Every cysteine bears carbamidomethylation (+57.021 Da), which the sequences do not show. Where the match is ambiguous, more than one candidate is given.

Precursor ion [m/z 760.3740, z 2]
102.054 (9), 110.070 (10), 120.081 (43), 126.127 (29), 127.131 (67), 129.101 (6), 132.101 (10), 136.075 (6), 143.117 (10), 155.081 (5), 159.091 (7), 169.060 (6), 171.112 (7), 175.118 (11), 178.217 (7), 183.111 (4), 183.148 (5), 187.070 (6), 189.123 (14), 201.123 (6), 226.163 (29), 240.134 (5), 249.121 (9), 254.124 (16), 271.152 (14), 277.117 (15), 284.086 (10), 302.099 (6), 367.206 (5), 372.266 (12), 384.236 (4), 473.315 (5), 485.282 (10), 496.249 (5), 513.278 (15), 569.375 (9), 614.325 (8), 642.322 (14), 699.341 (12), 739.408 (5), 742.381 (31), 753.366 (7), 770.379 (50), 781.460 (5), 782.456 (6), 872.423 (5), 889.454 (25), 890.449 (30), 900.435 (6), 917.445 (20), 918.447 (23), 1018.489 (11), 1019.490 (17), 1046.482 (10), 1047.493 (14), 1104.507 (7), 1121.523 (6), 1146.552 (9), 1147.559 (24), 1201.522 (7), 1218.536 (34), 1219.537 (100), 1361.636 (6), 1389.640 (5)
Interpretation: NRLEEGAFEGDLGL
Confidence: secure, 99%
Modified residues: none | Theoretical neutral mass: 1518.7314 Da | Error: +1.3 ppm | Intensity explained: 44% | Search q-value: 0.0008 | Organism: Actinosynnema pretiosum | Order not shown by the fragments: N1-R2, G10-D11
Explained peaks: 132.101 y1+, 189.123 y2+, 271.152 b2+, 384.236 b3+, 513.278 b4+, 642.322 b5+, 699.341 b6+, 770.379 b7+, 917.445 b8+, 1046.482 b9+, 1218.536 b11+, 171.112 y2-H2O+, 254.124 b2-NH3+, 367.206 b3-NH3+, 496.249 b4-NH3+, 1201.522 b11-NH3+, 485.282 a4+, 614.325 a5+, 742.381 a7+, 889.454 a8+, 1018.489 a9+, 284.086 internal-EGD-H2O, 302.099 internal-EGD, 102.054 immonium E, 120.081 immonium F, 918.447 b8+ 13C

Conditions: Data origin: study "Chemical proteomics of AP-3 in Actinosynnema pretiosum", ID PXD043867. Biological source: Actinosynnema pretiosum. Recorded for this sample: strain: ATCC 31280; material: mycelium cell lysate; genotype: wild type; extract: photoaffinity probe pull-down, streptavidin enrichment; tmt mix: dead-YNE control probe (126) and QG-YNE AP-3 probe (127). Enzyme used for proteolysis: trypsin. Precursors were fragmented using HCD; instrument: Orbitrap Fusion Lumos.